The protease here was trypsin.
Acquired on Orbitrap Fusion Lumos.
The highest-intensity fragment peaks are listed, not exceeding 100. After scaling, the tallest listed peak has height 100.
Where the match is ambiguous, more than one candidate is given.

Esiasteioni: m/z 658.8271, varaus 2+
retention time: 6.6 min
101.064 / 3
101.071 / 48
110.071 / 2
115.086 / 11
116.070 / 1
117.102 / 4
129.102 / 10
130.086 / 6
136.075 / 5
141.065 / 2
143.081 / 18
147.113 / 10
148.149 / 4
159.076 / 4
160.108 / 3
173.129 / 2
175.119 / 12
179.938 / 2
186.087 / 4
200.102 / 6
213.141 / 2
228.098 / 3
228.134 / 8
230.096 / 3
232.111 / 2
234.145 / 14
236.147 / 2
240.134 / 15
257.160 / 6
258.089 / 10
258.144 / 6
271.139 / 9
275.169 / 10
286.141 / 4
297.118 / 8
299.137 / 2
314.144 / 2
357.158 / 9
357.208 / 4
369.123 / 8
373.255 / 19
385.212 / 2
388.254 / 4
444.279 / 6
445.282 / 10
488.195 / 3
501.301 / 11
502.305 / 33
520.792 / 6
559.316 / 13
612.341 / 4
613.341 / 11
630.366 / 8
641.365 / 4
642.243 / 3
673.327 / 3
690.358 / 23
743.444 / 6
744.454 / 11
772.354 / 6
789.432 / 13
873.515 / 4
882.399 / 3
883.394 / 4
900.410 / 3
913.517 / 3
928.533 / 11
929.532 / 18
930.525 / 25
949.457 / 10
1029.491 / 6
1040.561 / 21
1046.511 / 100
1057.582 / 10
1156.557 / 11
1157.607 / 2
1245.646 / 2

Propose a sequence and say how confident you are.
- AAQPC[+57.0215]VMGNIQK, firm

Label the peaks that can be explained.
Imm-Q (101.07), a2 (115.09), y1-H2O (129.10), y1-NH3 (130.09), b2 (143.08), y1 (147.11), y2-H2O (257.16), y2-NH3 (258.14), b3 (271.14), y2 (275.17), internal-PC[+57.0215]V (357.16), y3 (388.25), internal-PC[+57.0215]VM (488.20), y5 (559.32), y6-NH3 (673.33), y6 (690.36), y7 (789.43), y8 (949.46), y9-NH3 (1029.49), y9 (1046.51)

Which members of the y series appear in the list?
y1, y2, y3, y5, y6, y7, y8 and y9.

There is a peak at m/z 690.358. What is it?
The peak at m/z 690.358 is assigned to y6, which represents the last 6 residues (MGNIQK), charge 1+.

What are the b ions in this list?
b2 and b3.

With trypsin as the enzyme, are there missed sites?
Missed cleavages: none.